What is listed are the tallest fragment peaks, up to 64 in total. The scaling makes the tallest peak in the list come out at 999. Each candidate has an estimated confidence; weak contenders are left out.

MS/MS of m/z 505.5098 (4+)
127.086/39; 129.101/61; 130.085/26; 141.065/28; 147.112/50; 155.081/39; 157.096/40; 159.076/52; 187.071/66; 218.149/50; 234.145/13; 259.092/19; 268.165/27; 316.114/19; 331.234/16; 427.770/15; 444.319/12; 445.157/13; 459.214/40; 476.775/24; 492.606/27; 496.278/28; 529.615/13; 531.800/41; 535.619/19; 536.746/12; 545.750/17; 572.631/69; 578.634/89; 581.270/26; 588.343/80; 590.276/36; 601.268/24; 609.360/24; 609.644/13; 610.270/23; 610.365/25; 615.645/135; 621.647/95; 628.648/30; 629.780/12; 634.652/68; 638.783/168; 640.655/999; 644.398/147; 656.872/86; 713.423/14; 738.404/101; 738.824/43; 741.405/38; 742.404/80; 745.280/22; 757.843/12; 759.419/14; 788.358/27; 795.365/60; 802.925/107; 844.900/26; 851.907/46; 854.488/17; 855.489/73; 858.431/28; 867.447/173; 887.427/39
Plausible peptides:
- VGEEEYHIFRDAEIIAK: 99%
Mods: none | Elemental formula: C91H139N23O29 | Precursor mass error: -0.4 ppm | Cleavages seen: 14 of 16 | Measured neutral mass: 2018.010 Da | Residues the ladder does not order: F9-R10, A12-E13
Fragment matches:
127.086/39 [?]; 129.101/61 [a2]; 130.085/26 [y1-NH3]; 141.065/28 [?]; 147.112/50 [y1]; 155.081/39 [?]; 157.096/40 [b2]; 159.076/52 [int(GE-CO)]; 187.071/66 [int(GE)]; 218.149/50 [y2]; 234.145/13 [?]; 259.092/19 [int(EE)]; 268.165/27 [?]; 316.114/19 [int(GEE)]; 331.234/16 [y3]; 427.770/15 [?]; 444.319/12 [y4]; 445.157/13 [int(GEEE)]; 459.214/40 [b11+++]; 476.775/24 [?]; 492.606/27 [y12+++]; 496.278/28 [?]; 529.615/13 [?]; 531.800/41 [y9++]; 535.619/19 [y13+++]; 536.746/12 [?]; 545.750/17 [?]; 572.631/69 [?]; 578.634/89 [y14+++]; 581.270/26 [?]; 588.343/80 [y10++]; 590.276/36 [?]; 601.268/24 [?]; 609.360/24 [?]; 609.644/13 [?]; 610.270/23 [?]; 610.365/25 [?]; 615.645/135 [?]; 621.647/95 [y15+++]; 628.648/30 [?]; 629.780/12 [?]; 634.652/68 [?]; 638.783/168 [?]; 640.655/999 [y16+++]; 644.398/147 [y6]; 656.872/86 [y11++]; 713.423/14 [?]; 738.404/101 [y12++]; 738.824/43 [?]; 741.405/38 [?]; 742.404/80 [y7-NH3]; 745.280/22 [?]; 757.843/12 [?]; 759.419/14 [y7]; 788.358/27 [b13++]; 795.365/60 [?]; 802.925/107 [y13++]; 844.900/26 [b14++]; 851.907/46 [?]; 854.488/17 [?]; 855.489/73 [?]; 858.431/28 [?]; 867.447/173 [y14++]; 887.427/39 [?]

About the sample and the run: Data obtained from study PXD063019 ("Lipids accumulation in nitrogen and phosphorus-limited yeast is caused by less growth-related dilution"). Species in the dataset: Yarrowia lipolytica and Rhodotorula toruloides. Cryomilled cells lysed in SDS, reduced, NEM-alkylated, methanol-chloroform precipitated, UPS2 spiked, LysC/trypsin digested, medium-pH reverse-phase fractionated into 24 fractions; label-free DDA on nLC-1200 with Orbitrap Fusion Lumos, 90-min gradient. Recorded for this sample: strain: IFO0880; material: cells; method: label-free data-dependent acquisition, Orbitrap Fusion Lumos. Digestion: trypsin. Method used for fragmentation: HCD.